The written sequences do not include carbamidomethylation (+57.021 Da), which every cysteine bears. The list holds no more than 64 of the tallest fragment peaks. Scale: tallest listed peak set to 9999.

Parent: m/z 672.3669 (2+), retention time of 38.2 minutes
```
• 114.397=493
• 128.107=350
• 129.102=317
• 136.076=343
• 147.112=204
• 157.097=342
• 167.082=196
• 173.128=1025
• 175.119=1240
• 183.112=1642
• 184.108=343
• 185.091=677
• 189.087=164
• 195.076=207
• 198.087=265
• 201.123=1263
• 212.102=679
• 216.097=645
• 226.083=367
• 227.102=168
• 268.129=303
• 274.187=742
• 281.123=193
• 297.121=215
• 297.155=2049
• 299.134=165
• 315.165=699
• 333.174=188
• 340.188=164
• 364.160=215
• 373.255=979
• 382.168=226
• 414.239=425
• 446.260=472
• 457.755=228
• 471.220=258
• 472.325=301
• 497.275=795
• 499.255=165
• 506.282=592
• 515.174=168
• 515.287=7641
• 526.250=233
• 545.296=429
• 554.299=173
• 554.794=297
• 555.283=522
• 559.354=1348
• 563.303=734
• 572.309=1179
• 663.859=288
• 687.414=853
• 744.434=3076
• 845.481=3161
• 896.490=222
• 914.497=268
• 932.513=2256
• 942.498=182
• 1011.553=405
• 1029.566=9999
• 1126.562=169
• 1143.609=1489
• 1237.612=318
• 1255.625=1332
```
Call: VTNPSTGQSVVVR
Estimated confidence: 0.99
Also possible: -
Elemental formula: C56H98N18O20
Theoretical neutral mass: 1342.7205 Da
Explained intensity: 84%
Bond coverage: 11 of 12
Taxon: Marchantia polymorpha
Observed mass: 1342.719 Da
Residues whose order the peaks leave open: V1-T2
Assignments: 157.097 [PS-CO internal], 167.082 [PS-H2O internal], 173.128 [a2], 175.119 [y1], 183.112 [b2-H2O], 184.108 [NP-CO internal], 185.091 [PS internal], 189.087 [ST internal], 198.087 [TN-H2O internal], 201.123 [b2], 212.102 [NP internal], 216.097 [TN internal], 274.187 [y2], 281.123 [NPS-H2O internal], 297.155 [b3-H2O], 299.134 [NPS internal], 315.165 [b3], 373.255 [y3], 414.239 [y8-H2O++], 457.755 [y9-H2O++], 471.220 [PSTGQ internal], 472.325 [y4], 499.255 [b5], 506.282 [y10-H2O++], 515.287 [y10++], 559.354 [y5], 563.303 [y11-H2O++], 572.309 [y11++], 663.859 [p-NH3++], 687.414 [y6], 744.434 [y7], 845.481 [y8], 914.497 [y9-H2O], 932.513 [y9], 1011.553 [y10-H2O], 1029.566 [y10], 1143.609 [y11]

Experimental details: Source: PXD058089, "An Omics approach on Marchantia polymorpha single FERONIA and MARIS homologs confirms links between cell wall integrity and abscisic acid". Taxonomy: Marchantia polymorpha. Recorded for this sample: run type: fraction series; material: thallus with rhizoids; pooled conditions: Tak-1, Tak-2, Mpfer-1, Mpmri-1; extract: strong cation exchange fractionation; fraction: SCX fraction 5. Protease for the digest: trypsin. Measured on Q Exactive Plus (HCD).